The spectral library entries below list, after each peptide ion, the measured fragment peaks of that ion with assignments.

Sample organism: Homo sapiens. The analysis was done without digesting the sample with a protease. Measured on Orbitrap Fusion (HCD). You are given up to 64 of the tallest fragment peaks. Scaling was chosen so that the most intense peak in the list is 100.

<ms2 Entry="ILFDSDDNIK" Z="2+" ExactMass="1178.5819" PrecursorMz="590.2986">
<mass_to_charge>84.044 84.081 86.096 105.935 110.071 120.081 129.102 132.102 136.076 147.113 157.133 173.128 173.483 185.056 187.144 197.129 199.181 200.139 203.066 207.062 217.097 227.175 230.077 233.165 235.108 260.197 263.103 300.083 318.093 374.241 432.135 432.733 435.271 477.214 489.267 498.303 533.758 544.764 547.164 549.758 550.259 550.816 564.315 565.746 580.784 584.294 585.789 586.039 586.287 604.293 648.319 691.325 694.231 749.429 790.288 803.456 806.352 864.458 865.459 920.404 935.410 953.420 953.536 1066.504</mass_to_charge>
<rel_int>2 6 56 2 7 19 12 2 7 4 2 2 6 2 2 2 49 2 3 5 3 39 3 4 3 3 4 2 3 7 2 3 2 4 7 3 3 4 3 18 32 7 3 2 3 3 3 4 6 3 2 18 4 2 3 2 27 3 4 2 3 100 2 12</rel_int>
<assignment>"" "K-NH3 immonium" "L/I immonium" "" "" "F immonium" "y1-H2O" "" "" "y1" "" "" "" "internal DS-H2O" "" "" "a2" "" "internal DS" "" "" "b2" "internal DN" "" "internal FD-CO" "y2" "internal FD" "internal DSD-H2O" "internal DSD" "b3" "internal SDDN" "" "" "y8^2" "b4" "" "y9^2" "" "" "" "" "" "" "" "" "" "" "" "y5-H2O" "y5" "" "b6" "" "" "" "" "b7" "" "" "b8" "y8-H2O" "y8" "" "y9"</assignment>
</ms2>
Confidence: 99%

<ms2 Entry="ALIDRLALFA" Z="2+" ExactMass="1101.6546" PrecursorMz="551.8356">
<mass_to_charge>84.044 84.081 86.096 102.055 110.071 118.086 120.081 129.102 132.102 136.076 143.118 157.134 173.129 173.477 173.487 174.066 185.129 185.165 197.129 199.181 201.124 213.160 219.088 219.134 228.135 229.119 233.165 237.124 243.134 246.145 261.160 330.120 330.166 350.208 368.194 412.163 433.777 440.740 447.199 450.770 486.792 493.315 507.311 524.660 527.105 527.986 542.320 548.219 569.342 596.039 636.858 654.429 655.404 682.426 725.468 753.462 805.456 838.551 843.389 843.532 866.545 900.531 918.540 1013.616</mass_to_charge>
<rel_int>12 31 91 8 6 5 100 28 16 17 4 19 4 5 5 23 13 15 6 5 4 8 4 7 7 5 15 32 7 4 9 11 5 5 4 8 5 7 21 5 4 5 23 5 4 8 4 4 13 4 5 5 13 8 11 29 11 20 8 8 81 5 27 5</rel_int>
<assignment>"" "" "L/I immonium" "" "" "" "F immonium" "" "" "" "" "a2" "" "" "" "" "b2" "" "" "" "internal ID-CO" "" "" "" "" "internal ID" "internal LF-CO" "y2" "" "" "internal LF" "" "" "y3" "" "" "b8^2" "" "" "y8-H2O^2" "" "" "b9^2" "" "" "" "" "" "b5" "" "" "a6" "" "b6" "a7" "b7" "y7" "a8" "" "" "b8" "y8-H2O" "y8" "b9"</assignment>
</ms2>
Confidence: 99%

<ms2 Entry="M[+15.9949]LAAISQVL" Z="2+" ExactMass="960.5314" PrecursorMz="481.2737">
<mass_to_charge>84.044 84.081 86.096 87.055 101.071 118.086 120.081 129.102 132.102 136.076 140.143 143.118 157.134 169.134 171.112 173.486 183.113 185.129 197.129 198.087 201.124 216.098 218.150 231.171 233.132 240.135 256.166 261.127 268.166 331.234 332.164 334.140 339.203 357.186 366.191 403.201 415.726 446.262 447.225 460.898 463.414 472.222 488.290 491.085 508.285 514.422 516.243 516.286 518.946 521.014 526.137 529.244 560.308 585.308 591.388 600.283 603.319 620.341 706.412 713.365 731.375 744.428 777.450 830.444</mass_to_charge>
<rel_int>18 19 100 4 12 3 22 31 32 3 4 3 48 6 3 8 4 24 3 5 4 8 13 15 11 4 5 22 5 4 22 11 6 14 7 30 28 4 8 3 3 4 8 4 3 3 3 23 3 4 3 4 4 7 4 4 4 3 7 12 48 6 37 23</rel_int>
<assignment>"Q-NH3 immonium" "" "L/I immonium" "" "Q immonium" "" "" "" "y1" "" "" "" "" "" "" "" "internal IS-H2O" "" "b2-CH4SO" "internal SQ-H2O" "internal IS" "internal SQ" "" "y2" "a2" "" "" "b2" "b3-CH4SO" "" "b3" "" "b4-CH4SO" "" "" "b4" "" "y4" "" "" "" "" "a5" "" "" "" "" "b5" "" "" "" "" "" "b6-H2O" "" "" "b6" "" "" "b7-H2O" "b7" "" "" "b8"</assignment>
</ms2>
Confidence: 99%